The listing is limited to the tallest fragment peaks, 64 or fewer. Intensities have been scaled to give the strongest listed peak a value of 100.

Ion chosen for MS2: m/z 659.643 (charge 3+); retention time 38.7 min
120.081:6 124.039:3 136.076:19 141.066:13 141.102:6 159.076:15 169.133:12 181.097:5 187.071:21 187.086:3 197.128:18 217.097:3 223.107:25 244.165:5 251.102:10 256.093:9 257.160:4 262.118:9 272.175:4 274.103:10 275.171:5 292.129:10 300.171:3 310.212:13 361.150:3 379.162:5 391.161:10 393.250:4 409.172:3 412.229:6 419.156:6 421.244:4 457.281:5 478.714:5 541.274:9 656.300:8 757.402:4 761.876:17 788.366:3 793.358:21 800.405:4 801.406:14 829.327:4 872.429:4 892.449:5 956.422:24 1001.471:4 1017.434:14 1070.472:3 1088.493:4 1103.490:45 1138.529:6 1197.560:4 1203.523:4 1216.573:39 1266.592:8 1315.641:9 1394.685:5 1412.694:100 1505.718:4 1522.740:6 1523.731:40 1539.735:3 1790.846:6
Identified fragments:
ion	m/z
y2 +QK	275.171
y3 +H	412.229
y4 +E	541.274
y5 +D	656.300
y6 +H	793.358
y7 +Y	956.422
y7(2+)	478.714
y8 +F	1103.490
y9 +I	1216.573
y10 +V	1315.641
y11 +P	1412.694
y14 +SYQ	1790.846
b2 +GE	187.071
b3 +S	274.103
y2-H2O	257.160
y11-H2O	1394.685
y12-H2O	1522.740
y12-NH3	1523.731
y12-H2O(2+)	761.876
b3-H2O	256.093
b4-H2O	419.156
a2	159.076
PV-CO internal	169.133
PV internal	197.128
SY-CO internal	223.107
SY internal	251.102
YQ internal	292.129
PVI internal	310.212
SYQ-H2O internal	361.150
SYQ internal	379.162
PVIF internal	457.281
PVIFYH internal	757.402
imm. F	120.081
imm. Y	136.076
Top candidate: GESYQPVIFYHDEHQK (confidence 0.99)
PTMs: none | Monoisotopic mass: 1975.9064 Da | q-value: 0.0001 | Protein: Peptide methionine sulfoxide reductase MsrA 2 (msrA2, P65445) | Position in protein: 92-107

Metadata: Species sampled: Staphylococcus aureus. The sample: extract: insoluble protein fraction, trypsin digest. Enzyme used for proteolysis: trypsin. The instrument was Q Exactive.